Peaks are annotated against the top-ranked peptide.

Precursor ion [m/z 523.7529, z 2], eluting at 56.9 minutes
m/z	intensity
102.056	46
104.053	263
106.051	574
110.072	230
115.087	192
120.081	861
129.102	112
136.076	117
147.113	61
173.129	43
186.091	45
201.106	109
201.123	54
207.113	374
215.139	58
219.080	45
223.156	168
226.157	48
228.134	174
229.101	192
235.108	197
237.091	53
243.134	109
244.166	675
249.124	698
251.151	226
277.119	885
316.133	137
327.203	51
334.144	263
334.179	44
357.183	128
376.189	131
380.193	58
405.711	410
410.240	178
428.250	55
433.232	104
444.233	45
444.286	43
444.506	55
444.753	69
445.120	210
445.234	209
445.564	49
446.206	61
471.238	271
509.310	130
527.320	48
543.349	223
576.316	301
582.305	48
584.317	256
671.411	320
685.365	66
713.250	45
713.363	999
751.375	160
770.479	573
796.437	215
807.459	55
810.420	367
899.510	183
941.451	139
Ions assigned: 106.051 = y1+ +S, 237.091 = y2+ +M, 334.144 = y3+ +P, 235.108 = b2+ +SF, 334.179 = b3+ +V, 471.238 = b4+ +H, 584.317 = b5+ +L, 713.363 = b6+ +E, 357.183 = b6++, 810.420 = b7+ +P, 405.711 = b7++, 941.451 = b8+ +M, 219.080 = y2-H2O+, 316.133 = y3-H2O+, 207.113 = a2+, 685.365 = a6+, 201.106 = internal PM-CO, 215.139 = internal LE-CO, 223.156 = internal HL-CO, 229.101 = internal PM, 243.134 = internal LE, 251.151 = internal HL, 380.193 = internal HLE, 102.056 = imm. E, 104.053 = imm. M, 110.072 = imm. H, 120.081 = imm. F
Rank 1: SFVHLEPMS
Reliability: 0.99
Mods: none
Elemental formula: C47H71N11O14S
Monoisotopic mass: 1045.4903 Da
Cleavages seen: 7 of 8
Protein: Alpha-2-macroglobulin (A2M, P01023)
Protein's organism: Homo sapiens
Observed mass: 1045.491 Da
Termini: one end was not made by the enzyme
Stretches of unproven order: S1-F2

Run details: The biological source of the sample is Homo sapiens. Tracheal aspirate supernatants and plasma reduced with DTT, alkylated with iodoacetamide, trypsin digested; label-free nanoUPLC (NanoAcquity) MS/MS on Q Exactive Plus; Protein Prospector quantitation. Sample details: material: tracheal aspirate; clinical group: intubated premature infant with lung injury. Peptides were produced with trypsin as the protease. Note that fragmentation was by HCD.